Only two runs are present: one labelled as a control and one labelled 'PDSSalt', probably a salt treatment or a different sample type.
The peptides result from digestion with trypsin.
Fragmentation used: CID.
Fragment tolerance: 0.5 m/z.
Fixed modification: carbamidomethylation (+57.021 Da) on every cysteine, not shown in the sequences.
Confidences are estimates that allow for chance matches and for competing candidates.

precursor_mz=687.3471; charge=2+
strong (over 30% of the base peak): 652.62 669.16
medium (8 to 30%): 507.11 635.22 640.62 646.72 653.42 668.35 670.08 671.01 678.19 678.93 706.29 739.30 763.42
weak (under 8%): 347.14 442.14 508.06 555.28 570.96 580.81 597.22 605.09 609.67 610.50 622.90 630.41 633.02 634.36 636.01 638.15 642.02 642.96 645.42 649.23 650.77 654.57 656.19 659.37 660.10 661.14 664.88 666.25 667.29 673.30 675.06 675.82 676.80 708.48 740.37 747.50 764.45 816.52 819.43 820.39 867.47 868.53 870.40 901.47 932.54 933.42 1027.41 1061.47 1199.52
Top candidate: AAAVELLAQCN(deam)GR
Match probability: 95%
Mods: deamidation on N11
Molecular formula: C56H96N18O20S
Mass error: +2.0 ppm
Backbone bonds with an ion: 9 of 12
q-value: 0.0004
Measured neutral mass: 1372.680 Da
Ions assigned: 347.14 -> y3; 507.11 -> y4; 635.22 -> y5; 706.29 -> y6; 819.43 -> y7; 932.54 -> y8; 1061.47 -> y9; 580.81 -> y10^2; 442.14 -> b5; 555.28 -> b6; 668.35 -> b7; 739.30 -> b8; 867.47 -> b9; 1027.41 -> b10; 1199.52 -> b12; 678.19 -> p-H2O^2; 508.06 -> y4 iso1; 740.37 -> b8 iso1; 868.53 -> b9 iso1